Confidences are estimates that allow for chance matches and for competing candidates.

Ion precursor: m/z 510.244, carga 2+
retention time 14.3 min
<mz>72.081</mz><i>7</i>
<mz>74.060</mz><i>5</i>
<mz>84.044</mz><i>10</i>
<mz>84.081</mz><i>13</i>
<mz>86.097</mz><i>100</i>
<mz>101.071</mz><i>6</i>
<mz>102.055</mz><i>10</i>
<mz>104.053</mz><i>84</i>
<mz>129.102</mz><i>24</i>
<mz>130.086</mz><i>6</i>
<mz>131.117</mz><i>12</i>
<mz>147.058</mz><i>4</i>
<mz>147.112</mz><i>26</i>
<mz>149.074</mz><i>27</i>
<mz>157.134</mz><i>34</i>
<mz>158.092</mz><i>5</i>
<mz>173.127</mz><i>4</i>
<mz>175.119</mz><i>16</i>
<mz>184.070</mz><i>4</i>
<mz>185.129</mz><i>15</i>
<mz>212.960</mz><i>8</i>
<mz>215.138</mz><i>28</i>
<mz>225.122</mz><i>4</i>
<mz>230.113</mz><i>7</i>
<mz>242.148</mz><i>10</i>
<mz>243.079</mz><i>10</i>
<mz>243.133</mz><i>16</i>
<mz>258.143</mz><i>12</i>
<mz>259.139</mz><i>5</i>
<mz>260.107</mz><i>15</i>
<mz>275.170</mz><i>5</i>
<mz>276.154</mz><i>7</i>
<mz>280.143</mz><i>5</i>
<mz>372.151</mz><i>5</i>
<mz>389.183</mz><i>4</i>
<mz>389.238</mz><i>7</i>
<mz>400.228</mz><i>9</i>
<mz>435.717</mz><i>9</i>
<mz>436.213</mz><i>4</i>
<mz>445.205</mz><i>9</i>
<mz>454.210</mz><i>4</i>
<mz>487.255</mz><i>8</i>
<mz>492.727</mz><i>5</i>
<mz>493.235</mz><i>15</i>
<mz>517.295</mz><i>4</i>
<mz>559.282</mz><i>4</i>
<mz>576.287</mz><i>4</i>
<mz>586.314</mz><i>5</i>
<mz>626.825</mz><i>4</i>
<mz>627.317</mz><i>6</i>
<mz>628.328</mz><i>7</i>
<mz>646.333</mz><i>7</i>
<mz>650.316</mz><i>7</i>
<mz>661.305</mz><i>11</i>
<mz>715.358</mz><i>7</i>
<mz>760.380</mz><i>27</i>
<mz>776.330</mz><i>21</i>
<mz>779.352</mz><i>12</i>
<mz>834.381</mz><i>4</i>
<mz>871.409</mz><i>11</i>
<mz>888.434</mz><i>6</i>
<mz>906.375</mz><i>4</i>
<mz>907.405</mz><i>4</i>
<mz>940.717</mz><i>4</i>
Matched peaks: 84.044: immonium E-H2O; 84.081: immonium K-NH3; 86.097: immonium L/I; 101.071: immonium Q; 102.055: immonium E; 104.053: immonium M; 129.102: y1-H2O; 130.086: y1-NH3; 147.112: y1; 215.138: int(LE-CO); 225.122: int(LE-H2O); 242.148: int(QL); 243.079: b2-NH3; 243.133: int(LE); 258.143: y2-H2O; 260.107: b2; 276.154: y2; 372.151: int(QNE); 389.238: y3; 435.717: y7-H2O 2+; 436.213: y7-NH3 2+; 517.295: y4; 628.328: y5-H2O; 646.333: y5; 760.380: y6; 871.409: y7-NH3; 888.434: y7
Best candidate: MQNEQLEK
Confidence: secure
Alternatives: none
Modifications: none; Chemical formula: C41H70N12O16S; Calculated monoisotopic mass: 1018.4753 Da; Intensity explained: 60%; Protein match: Nucleoprotein TPR (TPR, A0AAA9T4R9); Protein positions: 766-773; Observed mass: 1018.473 Da; Order not shown by the fragments: none

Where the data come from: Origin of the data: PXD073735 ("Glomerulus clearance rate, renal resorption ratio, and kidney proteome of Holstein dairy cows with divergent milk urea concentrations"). Organism: Bos taurus. Sample details: strain: German Holstein; material: kidney cortex and medulla; medium: total mixed ration, 15% crude protein. Digestion protease: trypsin. For these measurements the instrument was Q Exactive HF.